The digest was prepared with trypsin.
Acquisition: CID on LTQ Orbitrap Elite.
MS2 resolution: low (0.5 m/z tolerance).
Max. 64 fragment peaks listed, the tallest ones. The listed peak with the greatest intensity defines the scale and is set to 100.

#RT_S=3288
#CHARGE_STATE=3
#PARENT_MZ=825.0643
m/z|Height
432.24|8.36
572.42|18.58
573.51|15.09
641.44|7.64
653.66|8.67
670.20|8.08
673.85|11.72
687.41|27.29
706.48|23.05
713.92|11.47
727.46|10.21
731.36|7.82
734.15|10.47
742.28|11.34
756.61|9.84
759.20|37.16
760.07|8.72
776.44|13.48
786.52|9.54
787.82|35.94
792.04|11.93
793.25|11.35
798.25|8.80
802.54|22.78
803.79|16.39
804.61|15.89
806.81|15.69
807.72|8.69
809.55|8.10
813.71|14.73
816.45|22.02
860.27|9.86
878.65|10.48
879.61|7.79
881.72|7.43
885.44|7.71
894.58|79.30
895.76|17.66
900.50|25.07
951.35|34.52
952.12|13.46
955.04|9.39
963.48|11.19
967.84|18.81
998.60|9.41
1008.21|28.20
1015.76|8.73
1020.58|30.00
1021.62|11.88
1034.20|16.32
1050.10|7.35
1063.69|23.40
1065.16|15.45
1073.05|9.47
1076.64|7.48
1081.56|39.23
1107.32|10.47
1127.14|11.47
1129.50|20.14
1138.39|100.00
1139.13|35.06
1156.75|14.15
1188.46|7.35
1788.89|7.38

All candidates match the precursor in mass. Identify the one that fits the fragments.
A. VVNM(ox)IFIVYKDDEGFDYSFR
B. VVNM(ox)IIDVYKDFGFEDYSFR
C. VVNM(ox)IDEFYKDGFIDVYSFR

Candidate B. For the b and y ions, the match counts are 10 for A, 16 for B and 10 for C.

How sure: near certain, 99%
Annotation: {"572.42": "y4", "687.41": "y5", "727.46": "b12++", "759.20": "y18+++", "787.82": "y12++", "816.45": "y6", "900.50": "b8", "951.35": "y15++", "963.48": "y7", "998.60": "y16-H2O++", "1020.58": "y8", "1021.62": "y8 13C", "1063.69": "b9", "1076.64": "b18++", "1138.39": "y18++"}